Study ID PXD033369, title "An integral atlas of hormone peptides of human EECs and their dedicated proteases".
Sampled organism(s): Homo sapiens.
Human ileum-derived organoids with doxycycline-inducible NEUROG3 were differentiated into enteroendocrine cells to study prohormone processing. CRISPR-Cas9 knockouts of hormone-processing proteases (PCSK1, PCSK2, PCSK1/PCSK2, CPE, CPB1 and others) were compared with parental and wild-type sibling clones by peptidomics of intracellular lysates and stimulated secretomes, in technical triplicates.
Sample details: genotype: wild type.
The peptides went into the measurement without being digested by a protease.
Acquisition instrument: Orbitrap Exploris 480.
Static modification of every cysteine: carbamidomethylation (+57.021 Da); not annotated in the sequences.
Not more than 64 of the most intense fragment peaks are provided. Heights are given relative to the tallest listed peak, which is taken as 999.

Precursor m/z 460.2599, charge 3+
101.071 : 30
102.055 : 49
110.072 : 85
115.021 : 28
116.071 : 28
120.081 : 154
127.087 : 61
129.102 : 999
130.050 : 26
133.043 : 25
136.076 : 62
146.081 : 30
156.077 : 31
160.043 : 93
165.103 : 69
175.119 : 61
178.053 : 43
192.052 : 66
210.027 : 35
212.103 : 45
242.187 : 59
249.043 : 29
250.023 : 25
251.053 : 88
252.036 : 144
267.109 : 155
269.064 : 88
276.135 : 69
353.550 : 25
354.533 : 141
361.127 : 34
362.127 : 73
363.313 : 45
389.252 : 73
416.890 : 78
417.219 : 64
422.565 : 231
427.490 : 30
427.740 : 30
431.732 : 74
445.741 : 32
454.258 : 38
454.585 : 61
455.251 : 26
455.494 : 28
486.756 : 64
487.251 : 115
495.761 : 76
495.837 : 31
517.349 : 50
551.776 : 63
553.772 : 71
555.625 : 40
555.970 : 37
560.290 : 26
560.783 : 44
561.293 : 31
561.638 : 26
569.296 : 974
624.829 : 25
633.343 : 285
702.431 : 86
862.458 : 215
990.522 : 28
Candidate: LKFQCGQKTLR
ID confidence: very high, 99%
Modifications: only the fixed ones | Theoretical neutral mass: 1377.7551 Da | Precursor error: +2.0 ppm | Matched intensity: 47% | Protein: Urokinase-type plasminogen activator (PLAU, P00749) | Residues: 164-174 | Taxon: Homo sapiens | Neutral mass: 1377.758 Da | Order not shown by the fragments: G6-Q7, T9-L10
Annotated peaks:
101.071 : 30 Q immonium
102.055 : 49 ?
110.072 : 85 ?
115.021 : 28 ?
116.071 : 28 ?
120.081 : 154 F immonium
127.087 : 61 ?
129.102 : 999 ?
130.050 : 26 ?
133.043 : 25 C(cam) immonium
136.076 : 62 ?
146.081 : 30 ?
156.077 : 31 ?
160.043 : 93 ?
165.103 : 69 ?
175.119 : 61 y1
178.053 : 43 ?
192.052 : 66 ?
210.027 : 35 ?
212.103 : 45 ?
242.187 : 59 b2
249.043 : 29 ?
250.023 : 25 ?
251.053 : 88 ?
252.036 : 144 ?
267.109 : 155 ?
269.064 : 88 ?
276.135 : 69 int(FQ)
353.550 : 25 ?
354.533 : 141 ?
361.127 : 34 ?
362.127 : 73 ?
363.313 : 45 ?
389.252 : 73 b3
416.890 : 78 ?
417.219 : 64 ?
422.565 : 231 y10(3+)
427.490 : 30 ?
427.740 : 30 ?
431.732 : 74 y7(2+)
445.741 : 32 ?
454.258 : 38 prec-H2O(3+)
454.585 : 61 prec-NH3(3+)
455.251 : 26 ?
455.494 : 28 ?
486.756 : 64 b8-H2O(2+)
487.251 : 115 b8-NH3(2+)
495.761 : 76 b8(2+)
495.837 : 31 ?
517.349 : 50 y4
551.776 : 63 ?
553.772 : 71 ?
555.625 : 40 ?
555.970 : 37 ?
560.290 : 26 y9-H2O(2+)
560.783 : 44 y9-NH3(2+)
561.293 : 31 ?
561.638 : 26 ?
569.296 : 974 y9(2+)
624.829 : 25 y10-NH3(2+)
633.343 : 285 y10(2+)
702.431 : 86 y6
862.458 : 215 y7
990.522 : 28 b8